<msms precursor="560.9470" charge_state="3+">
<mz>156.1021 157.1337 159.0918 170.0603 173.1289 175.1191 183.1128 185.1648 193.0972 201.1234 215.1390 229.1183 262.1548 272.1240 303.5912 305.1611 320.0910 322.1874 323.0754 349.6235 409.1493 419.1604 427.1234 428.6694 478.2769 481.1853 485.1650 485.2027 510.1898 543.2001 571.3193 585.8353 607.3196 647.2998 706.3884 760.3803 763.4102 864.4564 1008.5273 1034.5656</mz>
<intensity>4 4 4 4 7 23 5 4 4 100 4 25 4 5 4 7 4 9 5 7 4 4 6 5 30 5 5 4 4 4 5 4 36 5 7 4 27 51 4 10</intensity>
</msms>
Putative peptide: DIVDGM(+15.99)GITGVEGVFR (confident, 99%)
Molecular formula: C72H117N19O25S | Calculated monoisotopic mass: 1679.8189 Da | Explained intensity: 75% | From protein: Serine-protein kinase ATM (ATM, Q13315) | Residues: 2913-2928 | Protein's organism: Homo sapiens | Residues the ladder does not order: D1-I2, V3-M6, G7-I8, G13-V14
What each peak is:
175.1191,y1
322.1874,y2
478.2769,y4
607.3196,y5
706.3884,y6
763.4102,y7
864.4564,y8
1034.5656,y10
229.1183,b2
305.1611,y2-NH3
201.1234,a2
215.1390,int. IT
272.1240,int. VDG
320.0910,int. DGM(+15.99)
419.1604,int. VDGM(+15.99)

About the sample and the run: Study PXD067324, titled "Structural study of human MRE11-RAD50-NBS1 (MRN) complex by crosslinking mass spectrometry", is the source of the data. This one is from Homo sapiens. Experimental condition: material: purified recombinant MRN complex with ATM and DNA; strain: Expi293F (expression host); treatment: BS3 crosslinking with 80 bp dsDNA, ATP and ATM; extract: in-gel trypsin digest. The digest was prepared with trypsin. The mass spectrometer was Orbitrap Exploris 480. Fragment peaks have been charge-reduced to 1+ wherever their charge could be determined.